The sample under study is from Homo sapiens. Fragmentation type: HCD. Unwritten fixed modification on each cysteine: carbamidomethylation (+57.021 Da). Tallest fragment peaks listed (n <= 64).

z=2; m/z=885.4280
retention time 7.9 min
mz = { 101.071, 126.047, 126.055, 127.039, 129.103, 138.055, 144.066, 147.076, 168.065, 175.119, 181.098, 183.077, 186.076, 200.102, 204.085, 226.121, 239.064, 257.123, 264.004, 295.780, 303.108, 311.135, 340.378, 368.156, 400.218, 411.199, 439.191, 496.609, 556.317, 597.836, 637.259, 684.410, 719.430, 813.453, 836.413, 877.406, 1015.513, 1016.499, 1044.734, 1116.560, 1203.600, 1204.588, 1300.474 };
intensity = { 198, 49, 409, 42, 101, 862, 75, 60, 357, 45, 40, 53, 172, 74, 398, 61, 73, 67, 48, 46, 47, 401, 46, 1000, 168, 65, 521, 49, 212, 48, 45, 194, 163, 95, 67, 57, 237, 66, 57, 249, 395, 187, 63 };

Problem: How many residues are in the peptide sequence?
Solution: 17 residues long.

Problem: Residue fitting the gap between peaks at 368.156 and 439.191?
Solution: Gap of 71.035 observed, consistent with residue mass 71.037 for alanine (A).

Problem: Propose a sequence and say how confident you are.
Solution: (-17.03)-QAQGAQSTSDEKRPVGQ
Confidence in the match: 0.99

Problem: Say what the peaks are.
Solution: 101.071 is immonium Q, 147.076 is y1, 183.077 is b2, 200.102 is AQ internal, 257.123 is AQG internal, 311.135 is b3, 368.156 is b4, 400.218 is y4, 411.199 is a5, 439.191 is b5, 556.317 is y5, 637.259 is b7-NH3, 684.410 is y6, 813.453 is y7, 1015.513 is y9, 1116.560 is y10, 1203.600 is y11

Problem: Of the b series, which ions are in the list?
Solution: b2, b3, b4 and b5.